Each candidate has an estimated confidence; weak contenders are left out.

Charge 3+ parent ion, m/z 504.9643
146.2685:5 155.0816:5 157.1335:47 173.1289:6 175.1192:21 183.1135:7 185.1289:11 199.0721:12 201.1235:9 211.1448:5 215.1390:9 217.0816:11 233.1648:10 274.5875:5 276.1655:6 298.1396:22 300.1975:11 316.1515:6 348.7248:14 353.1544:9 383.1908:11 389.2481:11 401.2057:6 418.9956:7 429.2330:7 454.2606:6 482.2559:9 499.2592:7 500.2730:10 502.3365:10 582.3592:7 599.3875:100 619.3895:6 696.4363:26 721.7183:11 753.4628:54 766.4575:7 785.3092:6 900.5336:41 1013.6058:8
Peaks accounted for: 175.1192 [y1 +R], 276.1655 [y2 +T], 389.2481 [y3 +L], 502.3365 [y4 +L], 599.3875 [y5 +P], 300.1975 [y5 2+], 696.4363 [y6 +P], 348.7248 [y6 2+], 753.4628 [y7 +G], 900.5336 [y8 +F], 1013.6058 [y9 +L], 185.1289 [b2 +AL], 401.2057 [b4 +DT], 500.2730 [b5 +V], 582.3592 [y5-NH3], 383.1908 [b4-H2O], 482.2559 [b5-H2O], 157.1335 [a2], 155.0816 [GP internal], 173.1289 [TV-CO internal], 183.1135 [TV-H2O internal], 199.0721 [DT-H2O internal], 201.1235 [TV internal], 211.1448 [PL internal], 215.1390 [LT internal], 217.0816 [DT internal], 298.1396 [DTV-H2O internal], 316.1515 [DTV internal], 429.2330 [LDTV internal]
Peptide call: ALDTVLFGPPLLTR (confident)
PTMs: none; Chemical formula: C71H117N17O19; Mass error: -0.1 ppm; Bonds covered: 11 of 13; Protein: Stromal interaction molecule 1 (STIM1, Q13586); Residues: 194-207; Species: Homo sapiens

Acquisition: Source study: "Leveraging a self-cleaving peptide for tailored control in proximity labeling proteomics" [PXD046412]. Organism of origin: Homo sapiens. Experimental condition: material: cells; extract: streptavidin pull-down of biotinylated proteins. Peptides were produced with trypsin as the protease. Instrument | Q Exactive HF. These are deconvoluted peaks, so an ion of higher charge, the precursor included, can appear at its 1+ m/z.